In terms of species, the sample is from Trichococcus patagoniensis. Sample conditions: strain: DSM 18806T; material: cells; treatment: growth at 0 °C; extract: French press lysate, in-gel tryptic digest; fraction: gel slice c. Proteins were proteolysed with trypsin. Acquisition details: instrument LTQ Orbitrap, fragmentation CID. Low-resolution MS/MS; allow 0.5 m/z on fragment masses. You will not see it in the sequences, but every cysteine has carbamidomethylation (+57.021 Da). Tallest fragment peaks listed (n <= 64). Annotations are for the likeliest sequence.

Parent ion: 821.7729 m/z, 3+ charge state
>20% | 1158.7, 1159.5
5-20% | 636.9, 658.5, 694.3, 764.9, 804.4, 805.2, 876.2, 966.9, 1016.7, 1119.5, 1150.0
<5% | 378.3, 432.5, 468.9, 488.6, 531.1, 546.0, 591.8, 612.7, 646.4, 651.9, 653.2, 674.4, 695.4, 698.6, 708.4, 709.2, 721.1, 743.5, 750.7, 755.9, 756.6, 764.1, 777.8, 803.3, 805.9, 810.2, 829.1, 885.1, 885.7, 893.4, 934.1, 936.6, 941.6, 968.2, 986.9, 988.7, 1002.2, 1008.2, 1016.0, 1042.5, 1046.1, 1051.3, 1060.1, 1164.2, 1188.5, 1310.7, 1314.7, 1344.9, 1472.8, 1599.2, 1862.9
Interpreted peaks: [(432.5, "y4"), (674.4, "y12++"), (694.3, "y6"), (695.4, "y6 isotope"), (764.9, "b14++"), (804.4, "y7-H2O"), (805.2, "y7-H2O isotope"), (829.1, "y15-H2O++"), (966.9, "b17++"), (1016.7, "b18++"), (1119.5, "y10"), (1150.0, "b21-H2O++"), (1158.7, "b21++"), (1344.9, "b12")]
Proposed peptide: AVEYDPNRTANIALIQYVDGIK (prob. 0.90)
Mods: none; Molecular formula: C110H175N29O35; Theoretical neutral mass: 2462.2805 Da; Intensity explained: 56%; Cleavages seen: 7 of 21; Protein's organism: Trichococcus patagoniensis; Stretches of unproven order: A1-A10, N11-I12, A13-L14, I15-Q16, D19-I21